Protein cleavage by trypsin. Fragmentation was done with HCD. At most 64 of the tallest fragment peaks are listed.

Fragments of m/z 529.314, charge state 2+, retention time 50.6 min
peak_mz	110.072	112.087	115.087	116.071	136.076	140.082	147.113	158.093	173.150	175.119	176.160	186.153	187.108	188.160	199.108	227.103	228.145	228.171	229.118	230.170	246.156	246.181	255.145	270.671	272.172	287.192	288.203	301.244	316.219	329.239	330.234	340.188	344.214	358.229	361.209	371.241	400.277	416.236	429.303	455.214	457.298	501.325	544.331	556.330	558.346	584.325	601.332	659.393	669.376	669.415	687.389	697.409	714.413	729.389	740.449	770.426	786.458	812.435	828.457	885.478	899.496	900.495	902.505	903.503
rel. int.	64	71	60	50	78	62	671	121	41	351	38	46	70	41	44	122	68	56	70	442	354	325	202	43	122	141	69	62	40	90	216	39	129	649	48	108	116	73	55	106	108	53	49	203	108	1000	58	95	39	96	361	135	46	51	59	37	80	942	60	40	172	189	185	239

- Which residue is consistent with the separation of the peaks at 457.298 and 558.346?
  The difference is 101.048, which corresponds to threonine (T), residue mass 101.048.

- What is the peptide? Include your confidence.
  (+229.16)-NITEVPR (99%)

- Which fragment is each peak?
  - 112.087: R-NH3 immonium
- 158.093: y1-NH3+
- 175.119: y1+
- 230.170: tag ion
- 255.145: y2-NH3+
- 272.172: y2+
- 316.219: a1+
- 344.214: b1+
- 371.241: y3+
- 429.303: a2+
- 457.298: b2+
- 558.346: b3+
- 601.332: y5+
- 659.393: a4+
- 669.376: b4-H2O+
- 687.389: b4+
- 714.413: y6+
- 786.458: b5+

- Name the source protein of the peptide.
  IP05783p (GstE9-RA, D8FT08), residues 131 to 137; number of other genes with the same peptide: 1.

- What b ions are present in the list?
  b1, b2, b3, b4 and b5.

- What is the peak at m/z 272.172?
  m/z 272.172 is assigned as y2+, that is, the last 2 residues (PR), charge 1+.